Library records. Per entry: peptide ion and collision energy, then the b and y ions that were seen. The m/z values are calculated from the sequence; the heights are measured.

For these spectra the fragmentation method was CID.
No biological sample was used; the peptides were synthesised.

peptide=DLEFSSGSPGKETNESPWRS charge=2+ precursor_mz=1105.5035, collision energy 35
358.161   30 b3
448.230   10 y3
505.229   20 b4
545.283   210 y4
592.261   20 b5
632.315   360 y5
694.334   130 y12²⁺
736.315   10 b7
737.850   20 y13²⁺
761.358   60 y6
766.360   30 y14²⁺
809.876   90 y15²⁺
823.347   60 b8
853.392   170 y16²⁺
875.401   100 y7
926.927   450 y17²⁺
974.932   10 b18²⁺
976.448   280 y8
977.421   130 b10
991.448   170 y18²⁺
1047.990   619 y19²⁺
1052.982   310 b19²⁺
1233.586   60 y10
1234.559   110 b12
1290.607   100 y11
1335.606   30 b13
1387.660   999 y12
1449.649   30 b14
1474.692   110 y13
1531.714   160 y14
1578.692   90 b15
1618.746   110 y15
1665.724   40 b16
1705.778   90 y16
1852.846   20 y17

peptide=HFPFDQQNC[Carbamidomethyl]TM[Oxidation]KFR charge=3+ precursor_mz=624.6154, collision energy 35
285.135   220 b2
322.187   10 y2
507.725   10 b8²⁺
529.256   10 b4
550.752   20 y8²⁺
587.740   10 b9²⁺
597.318   40 y4
614.782   120 y9²⁺
644.283   40 b5
672.295   20 y10²⁺
745.829   10 y11²⁺
794.356   999 y12²⁺
849.364   30 b13²⁺
858.396   10 y6
867.890   130 y13²⁺

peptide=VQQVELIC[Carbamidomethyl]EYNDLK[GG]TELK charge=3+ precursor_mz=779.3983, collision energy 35
228.134   20 b2
356.193   40 b3
423.258   10 y6²⁺
455.261   30 b4
490.287   40 y4
584.304   20 b5
619.325   20 y9²⁺
683.846   20 y10²⁺
697.388   40 b6
732.425   30 y5
763.861   60 y11²⁺
810.472   30 b7
820.403   60 y12²⁺
845.509   20 y6
876.945   40 y13²⁺
941.467   130 y14²⁺
960.536   20 y7
970.503   10 b8
991.001   150 y15²⁺
1055.030   999 y16²⁺
1074.579   20 y8
1095.541   10 b17²⁺
1099.545   10 b9
1119.060   20 y17²⁺
1237.642   10 y9
1366.685   10 y10
1526.716   20 y11

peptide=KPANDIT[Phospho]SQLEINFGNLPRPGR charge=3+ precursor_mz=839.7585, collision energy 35
263.635   10 b5²⁺
291.677   40 y5²⁺
297.192   20 b3
329.193   80 y3
348.219   30 y6²⁺
405.241   20 y7²⁺
410.684   10 b7²⁺
411.235   40 b4
433.751   50 y8²⁺
485.294   20 y4
507.286   70 y9²⁺
518.229   30 b9²⁺
526.262   100 b5
564.307   90 y10²⁺
582.347   120 y5
620.849   120 y11²⁺
639.346   100 b6
685.370   130 y12²⁺
695.431   40 y6
695.834   70 b12²⁺
741.912   130 y13²⁺
805.942   100 y14²⁺
809.474   140 y7
820.360   230 b7
826.390   60 b14²⁺
849.458   839 y15²⁺
854.901   60 b15²⁺
866.495   40 y8
907.392   20 b8
911.922   30 b16²⁺
939.965   90 y16²⁺
968.464   60 b17²⁺
996.507   210 y17²⁺
1013.564   30 y9
1016.991   20 b18²⁺
1035.451   50 b9
1054.020   140 y18²⁺
1095.041   110 b19²⁺
1111.042   410 y19²⁺
1127.607   40 y10
1143.568   30 b20²⁺
1146.560   999 y20²⁺
1148.535   40 b10
1172.078   30 b21²⁺
1195.087   280 y21²⁺
1240.691   30 y11
1277.577   20 b11
1369.734   20 y12

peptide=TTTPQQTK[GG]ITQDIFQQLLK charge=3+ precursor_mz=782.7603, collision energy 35
260.197   46 y2
373.281   57 y3
501.340   115 y4
502.792   34 y8²⁺
529.262   11 b5
557.299   46 b9²⁺
566.822   23 y9²⁺
607.822   23 b10²⁺
617.346   149 y10²⁺
629.398   149 y5
657.320   46 b6
671.852   46 b11²⁺
673.888   80 y11²⁺
729.365   115 b12²⁺
758.368   57 b7
776.466   218 y6
794.956   23 y12²⁺
845.480   92 y13²⁺
859.441   34 b14²⁺
889.551   138 y7
909.510   69 y14²⁺
923.471   34 b15²⁺
973.539   34 y15²⁺
987.500   46 b16²⁺
1000.506   57 b8
1004.578   230 y8
1022.065   746 y16²⁺
1044.042   92 b17²⁺
1072.589   999 y17²⁺
1100.584   149 b18²⁺
1113.590   80 b9
1123.113   23 y18²⁺
1132.636   103 y9
1214.638   23 b10
1233.684   92 y10
1346.768   23 y11

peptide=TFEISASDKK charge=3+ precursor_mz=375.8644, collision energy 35
138.108   40 y2²⁺
147.113   10 y1
239.137   20 y4²⁺
249.123   190 b2
275.208   120 y2
318.172   20 y6²⁺
439.235   999 y8²⁺
477.267   40 y4
491.250   20 b4
512.769   290 y9²⁺
548.304   20 y5
635.336   40 y6
851.378   20 b8

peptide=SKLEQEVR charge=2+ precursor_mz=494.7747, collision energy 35
175.119   40 y1
216.134   210 b2
274.187   80 y2
329.218   120 b3
330.669   20 y5²⁺
387.211   10 y6²⁺
403.230   70 y3
451.259   170 y7²⁺
458.261   80 b4
531.289   240 y4
586.320   10 b5
660.331   470 y5
715.362   50 b6
773.415   999 y6
814.430   50 b7

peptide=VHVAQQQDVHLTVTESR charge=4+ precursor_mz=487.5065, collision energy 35
175.119   30 y1
237.135   90 b2
246.624   200 y4²⁺
262.151   180 y2
268.153   260 b5²⁺
296.158   60 y5²⁺
332.182   300 b6²⁺
336.203   80 b3
346.682   10 y6²⁺
391.194   220 y3
396.212   350 b7²⁺
403.224   739 y7²⁺
407.240   110 b4
428.890   110 y11³⁺
452.905   150 b12³⁺
453.725   160 b8²⁺
471.754   260 y8²⁺
492.241   140 y4
503.259   30 b9²⁺
514.262   90 y13³⁺
519.611   190 b14³⁺
521.288   200 y9²⁺
535.299   230 b5
537.941   60 y14³⁺
562.625   10 b15³⁺
570.964   70 y15³⁺
571.789   40 b10²⁺
578.801   729 y10²⁺
591.310   80 y5
616.650   20 y16³⁺
628.331   40 b11²⁺
642.831   999 y11²⁺
663.357   80 b6
678.855   310 b12²⁺
692.357   30 y6
706.860   260 y12²⁺
728.389   280 b13²⁺
770.889   20 y13²⁺
778.913   10 b14²⁺
805.441   10 y7
806.408   10 y14²⁺

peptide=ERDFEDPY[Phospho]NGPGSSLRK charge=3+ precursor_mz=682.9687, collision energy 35
372.722   30 y7²⁺
401.178   40 b3
458.254   30 y9²⁺
503.330   20 y4
579.769   30 y10²⁺
590.362   20 y5
628.295   999 y11²⁺
647.383   40 y6
652.235   30 b10²⁺
677.289   80 b5
744.436   30 y7
792.316   390 b6
801.458   30 y8
823.864   10 y14²⁺
881.378   10 y15²⁺
915.501   20 y9
950.897   30 b16²⁺

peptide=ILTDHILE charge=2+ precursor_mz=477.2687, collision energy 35
148.060   120 y1
227.175   300 b2
261.145   120 y2
313.661   10 y5²⁺
328.223   30 b3
347.200   20 b6²⁺
364.185   120 y6²⁺
374.229   20 y3
403.742   190 b7²⁺
420.727   80 y7²⁺
443.250   20 b4
511.287   20 y4
580.309   70 b5
626.314   40 y5
693.393   190 b6
727.362   999 y6
806.477   509 b7
840.446   70 y7

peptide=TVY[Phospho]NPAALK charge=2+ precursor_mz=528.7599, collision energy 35
201.123   120 b2
260.197   20 y2
331.234   40 y3
444.153   40 b3
478.236   60 y8²⁺
499.324   60 y5
558.196   30 b4
613.367   60 y6
726.286   10 b6
797.323   20 b7
856.396   999 y7
910.407   20 b8
955.465   10 y8